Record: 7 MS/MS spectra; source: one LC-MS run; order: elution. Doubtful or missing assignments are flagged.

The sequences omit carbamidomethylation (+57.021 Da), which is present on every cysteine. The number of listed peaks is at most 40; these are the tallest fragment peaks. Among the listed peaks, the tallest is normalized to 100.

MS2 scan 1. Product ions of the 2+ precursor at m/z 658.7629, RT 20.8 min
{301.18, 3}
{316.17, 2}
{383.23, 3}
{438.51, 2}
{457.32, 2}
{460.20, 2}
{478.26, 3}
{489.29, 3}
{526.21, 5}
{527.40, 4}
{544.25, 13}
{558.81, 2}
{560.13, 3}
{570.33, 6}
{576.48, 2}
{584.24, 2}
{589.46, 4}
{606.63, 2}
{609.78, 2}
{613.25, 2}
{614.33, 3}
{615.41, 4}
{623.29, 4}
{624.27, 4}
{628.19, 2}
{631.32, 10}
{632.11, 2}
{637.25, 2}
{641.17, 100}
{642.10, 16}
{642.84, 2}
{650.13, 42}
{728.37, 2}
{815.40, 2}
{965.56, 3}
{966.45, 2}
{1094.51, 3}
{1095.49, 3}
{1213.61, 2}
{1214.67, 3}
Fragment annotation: 641.17: y7+ | 650.13: precursor-H2O++ | 642.10: y7+ isotope | 624.27: y7-NH3+ | 589.46: b8+ | 623.29: y7-H2O+ | 383.23: y3+ | 301.18: b4+
Interpretation: GGVSSGGSSGGGSGCF (90%)
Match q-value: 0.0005 | From protein: Loricrin (LORICRIN, P23490) | Taxon: Homo sapiens | Residues the ladder does not order: G1-S4, S5-S8, G10-S13, G14-F16

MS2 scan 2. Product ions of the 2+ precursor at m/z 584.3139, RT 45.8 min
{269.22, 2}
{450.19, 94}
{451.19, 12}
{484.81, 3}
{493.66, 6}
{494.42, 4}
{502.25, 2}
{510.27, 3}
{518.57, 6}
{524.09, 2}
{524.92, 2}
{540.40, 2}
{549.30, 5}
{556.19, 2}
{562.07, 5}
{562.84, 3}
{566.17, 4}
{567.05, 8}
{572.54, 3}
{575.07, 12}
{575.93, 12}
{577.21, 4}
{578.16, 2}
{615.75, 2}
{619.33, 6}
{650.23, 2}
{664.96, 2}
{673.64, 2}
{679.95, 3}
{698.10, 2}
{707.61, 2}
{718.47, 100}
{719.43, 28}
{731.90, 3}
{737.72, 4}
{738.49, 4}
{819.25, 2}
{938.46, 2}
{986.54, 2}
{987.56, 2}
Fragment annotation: 718.47: b6+ | 450.19: y4+ | 719.43: b6+ isotope | 451.19: y4+ isotope | 575.07: precursor-H2O++ | 619.33: b5+ | 549.30: y5+
Interpretation: YVRVTVPGNY (90%)
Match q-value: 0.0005 | From protein: IgGFc-binding protein (FCGBP, Q9Y6R7) | Taxon: Homo sapiens | Residues the ladder does not order: Y1-T5, P7-Y10

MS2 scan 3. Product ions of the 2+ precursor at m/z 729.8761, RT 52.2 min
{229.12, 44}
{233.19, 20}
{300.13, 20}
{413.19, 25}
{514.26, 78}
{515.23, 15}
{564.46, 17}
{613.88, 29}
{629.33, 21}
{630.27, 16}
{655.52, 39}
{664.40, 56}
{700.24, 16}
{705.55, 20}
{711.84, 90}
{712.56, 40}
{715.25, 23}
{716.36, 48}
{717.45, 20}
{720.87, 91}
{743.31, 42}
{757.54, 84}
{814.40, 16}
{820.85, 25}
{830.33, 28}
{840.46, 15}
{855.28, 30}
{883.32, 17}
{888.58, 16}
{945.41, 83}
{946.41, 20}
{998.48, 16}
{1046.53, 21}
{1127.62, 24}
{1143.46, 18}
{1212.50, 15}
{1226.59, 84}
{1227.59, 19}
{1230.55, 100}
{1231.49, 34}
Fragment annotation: 1230.55: y12+ | 720.87: precursor-H2O++ | 1226.59: b12+ | 664.40: b13++ | 229.12: b2+ | 1231.49: y12+ isotope | 613.88: b12++ | 413.19: b4+ | 1127.62: b11+ | 1046.53: y10+ | 300.13: b3+ | 233.19: y2+ | 1227.59: b12+ isotope | 883.32: b9+ | 564.46: b11++ | 998.48: b10+
Interpretation: NNAIKGGVEDEVTL (99%)
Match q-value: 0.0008 | From protein: Alpha-2-macroglobulin (A2M, P01023) | Taxon: Homo sapiens | Residues the ladder does not order: K5-E9

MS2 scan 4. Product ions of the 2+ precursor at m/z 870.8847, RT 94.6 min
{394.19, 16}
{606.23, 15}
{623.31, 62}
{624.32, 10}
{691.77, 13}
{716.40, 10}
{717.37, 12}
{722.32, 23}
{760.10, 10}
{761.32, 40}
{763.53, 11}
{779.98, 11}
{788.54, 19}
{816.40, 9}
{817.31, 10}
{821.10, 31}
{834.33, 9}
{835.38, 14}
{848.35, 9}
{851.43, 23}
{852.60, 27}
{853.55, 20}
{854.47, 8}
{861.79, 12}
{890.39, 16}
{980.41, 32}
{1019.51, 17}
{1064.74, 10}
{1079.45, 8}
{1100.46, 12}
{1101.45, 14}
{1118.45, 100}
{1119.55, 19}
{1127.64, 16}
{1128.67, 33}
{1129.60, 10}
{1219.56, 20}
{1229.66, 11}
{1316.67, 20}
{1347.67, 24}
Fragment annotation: 1118.45: b10+ | 623.31: y5+ | 761.32: b7+ | 980.41: y8+ | 1347.67: b12+ | 722.32: y6+ | 851.43: y7+ | 1219.56: b11+ | 1119.55: b10+ isotope | 1019.51: b9+ | 890.39: b8+ | 394.19: y3+ | 606.23: y5-NH3+ | 1101.45: b10-NH3+ | 861.79: precursor-H2O++ | 1100.46: b10-H2O+ | 624.32: y5+ isotope | 834.33: y7-NH3+ | 1079.45: y9+
Interpretation: EYPSNAVEEVTQNNF (90%)
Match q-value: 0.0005 | From protein: Inter-alpha-trypsin inhibitor heavy chain H4 (ITIH4, Q14624) | Taxon: Homo sapiens | Residues the ladder does not order: E1-A6, N13-F15

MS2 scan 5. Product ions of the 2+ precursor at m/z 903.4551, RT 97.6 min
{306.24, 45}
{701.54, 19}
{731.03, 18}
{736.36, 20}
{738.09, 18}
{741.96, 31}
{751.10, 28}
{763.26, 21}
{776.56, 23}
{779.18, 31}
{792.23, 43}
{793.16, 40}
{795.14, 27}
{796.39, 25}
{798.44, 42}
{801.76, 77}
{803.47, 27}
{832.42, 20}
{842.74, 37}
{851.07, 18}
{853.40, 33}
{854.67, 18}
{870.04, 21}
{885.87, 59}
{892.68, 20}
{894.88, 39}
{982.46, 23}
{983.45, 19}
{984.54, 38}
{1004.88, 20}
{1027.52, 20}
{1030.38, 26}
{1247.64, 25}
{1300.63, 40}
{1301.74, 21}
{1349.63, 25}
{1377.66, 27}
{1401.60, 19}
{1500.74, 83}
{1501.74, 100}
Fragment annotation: 1500.74: b14+ | 801.76: b15++ | 306.24: y2+ | 1300.63: b12+ | 894.88: precursor-H2O++ | 779.18: b7+ | 751.10: b14++ | 1247.64: y11+ | 1301.74: b12+ isotope | 1027.52: y9+ | 1401.60: b13+ | 701.54: b13++
Interpretation: ACLITGYHPTSVTVTW (90%)
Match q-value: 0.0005 | Residues the ladder does not order: A1-T5, G6-Y7, H8-V12

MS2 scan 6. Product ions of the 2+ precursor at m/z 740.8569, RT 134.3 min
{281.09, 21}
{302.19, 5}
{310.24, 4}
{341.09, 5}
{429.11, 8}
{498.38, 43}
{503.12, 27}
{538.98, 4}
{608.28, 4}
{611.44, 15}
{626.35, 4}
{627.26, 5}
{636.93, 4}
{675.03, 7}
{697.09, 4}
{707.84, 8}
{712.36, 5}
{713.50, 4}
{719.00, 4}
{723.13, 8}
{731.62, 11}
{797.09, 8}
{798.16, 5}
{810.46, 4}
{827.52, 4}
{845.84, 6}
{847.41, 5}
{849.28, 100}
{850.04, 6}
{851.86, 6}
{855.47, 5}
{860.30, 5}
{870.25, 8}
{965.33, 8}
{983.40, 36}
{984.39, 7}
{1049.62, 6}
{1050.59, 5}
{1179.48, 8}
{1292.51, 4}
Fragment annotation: 498.38: y5+ | 983.40: b9+ | 611.44: y6+ | 731.62: precursor-H2O++ | 1179.48: b11+ | 870.25: b8+ | 723.13: b7-H2O+ | 965.33: b9-H2O+ | 984.39: b9+ isotope | 302.19: y3+ | 855.47: y8+ | 608.28: b6-H2O+ | 626.35: b6+ | 1292.51: b12+
Interpretation: GFSCSSDELPVLGL (90%)
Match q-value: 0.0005 | From protein: Galectin-3-binding protein (LGALS3BP, Q08380) | Taxon: Homo sapiens | Residues the ladder does not order: G1-S6, D7-E8, P10-V11, G13-L14

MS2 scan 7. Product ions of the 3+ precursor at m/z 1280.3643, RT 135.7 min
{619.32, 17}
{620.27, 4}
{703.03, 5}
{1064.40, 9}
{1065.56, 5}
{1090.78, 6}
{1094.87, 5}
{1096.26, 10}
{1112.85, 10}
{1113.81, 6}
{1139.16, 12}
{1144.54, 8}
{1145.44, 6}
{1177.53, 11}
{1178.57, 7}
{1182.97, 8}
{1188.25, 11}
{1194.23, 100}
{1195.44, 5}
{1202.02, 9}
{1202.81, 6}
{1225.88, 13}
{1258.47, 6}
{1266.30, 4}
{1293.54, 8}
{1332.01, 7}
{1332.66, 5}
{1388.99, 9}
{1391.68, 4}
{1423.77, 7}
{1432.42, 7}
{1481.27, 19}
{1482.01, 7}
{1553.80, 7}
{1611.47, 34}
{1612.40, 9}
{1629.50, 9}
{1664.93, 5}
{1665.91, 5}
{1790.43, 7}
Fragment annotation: 619.32: y5+ | 1177.53: y10+ | 1064.40: y9+ | 1293.54: y23-H2O++ or y23-NH3++ | 1553.80: b28++ | 1790.43: y32++ | 1178.57: y10+ isotope | 1664.93: b15+ | 1332.66: b12-NH3+ | 1065.56: y9+ isotope | 1665.91: b15+ isotope | 1391.68: y12+ | 620.27: y5+ isotope
Interpretation: IFPPKPKDVLTITLTPKVTCVVVDISKDDPEVQF (60%)

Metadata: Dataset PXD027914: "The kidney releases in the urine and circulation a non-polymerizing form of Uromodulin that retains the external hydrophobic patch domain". Organism: Homo sapiens. The study asks whether a non-polymerizing form of uromodulin that keeps the external hydrophobic patch (THP+EHP) exists in urine and serum. Uromodulin was immunoprecipitated from human urine (after removing polymerizing THP) or from serum and digested with trypsin or chymotrypsin to map its C terminus by LC-MS/MS with different fragmentation modes. Sample details: method: Orbitrap Fusion Lumos, chymotrypsin digest, CID. Proteins were cut into peptides with chymotrypsin. Fragment ions were generated by CID. Expect fragment mass errors of up to 0.5 m/z.